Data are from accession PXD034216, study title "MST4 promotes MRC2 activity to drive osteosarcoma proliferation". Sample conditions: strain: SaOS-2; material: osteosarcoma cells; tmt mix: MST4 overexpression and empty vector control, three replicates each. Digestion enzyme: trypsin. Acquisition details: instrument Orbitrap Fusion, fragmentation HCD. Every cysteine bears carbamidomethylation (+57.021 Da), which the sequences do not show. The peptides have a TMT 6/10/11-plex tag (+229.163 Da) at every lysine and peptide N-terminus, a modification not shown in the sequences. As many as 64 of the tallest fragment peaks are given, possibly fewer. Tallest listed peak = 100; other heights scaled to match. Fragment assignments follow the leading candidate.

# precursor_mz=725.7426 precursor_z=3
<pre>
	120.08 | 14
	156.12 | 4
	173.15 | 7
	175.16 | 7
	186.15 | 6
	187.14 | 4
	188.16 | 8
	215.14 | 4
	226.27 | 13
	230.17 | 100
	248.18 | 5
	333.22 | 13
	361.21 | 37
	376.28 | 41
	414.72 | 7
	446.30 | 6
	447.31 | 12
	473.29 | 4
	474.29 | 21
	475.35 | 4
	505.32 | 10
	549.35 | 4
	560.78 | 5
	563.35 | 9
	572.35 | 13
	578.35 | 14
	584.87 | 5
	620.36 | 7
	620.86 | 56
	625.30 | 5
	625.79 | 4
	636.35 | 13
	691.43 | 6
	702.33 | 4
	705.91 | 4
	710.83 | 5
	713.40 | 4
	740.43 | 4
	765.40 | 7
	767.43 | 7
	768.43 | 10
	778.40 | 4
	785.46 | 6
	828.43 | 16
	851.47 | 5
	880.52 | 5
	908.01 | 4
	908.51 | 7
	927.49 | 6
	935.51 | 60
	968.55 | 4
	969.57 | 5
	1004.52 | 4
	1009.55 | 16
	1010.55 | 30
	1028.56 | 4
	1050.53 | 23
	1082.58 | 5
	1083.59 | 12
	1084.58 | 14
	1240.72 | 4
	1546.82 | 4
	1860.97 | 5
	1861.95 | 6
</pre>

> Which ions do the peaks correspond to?
376.28 [y1]; 505.32 [y2]; 636.35 [y3]; 765.40 [y4]; 935.51 [y6]; 1050.53 [y7]; 851.47 [y10++]; 908.01 [y11++]; 361.21 [b1]; 474.29 [b2]; 768.43 [b4]; 563.35 [b5++]; 1240.72 [b6]; 620.86 [b6++]; 705.91 [b8++]; 333.22 [a1]; 446.30 [a2]; 740.43 [a4]; 473.29 [internal-KD]; 620.36 [internal-FKD]; 767.43 [internal-FFKD]; 120.08 [imm(F)]; 230.17 [cleaved tag]; 908.51 [y11++ 13C]

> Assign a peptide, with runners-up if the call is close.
{"MIFFKDGLEMEK": "99%"}

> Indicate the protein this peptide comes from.
Translationally-controlled tumor protein (TPT1, P13693), residues 160 to 171.

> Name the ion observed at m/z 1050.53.
m/z 1050.53 is assigned as y7, that is, the last 7 residues (DGLEMEK), charge 1+.

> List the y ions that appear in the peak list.
y1, y2, y3, y4, y6, y7, y10 and y11.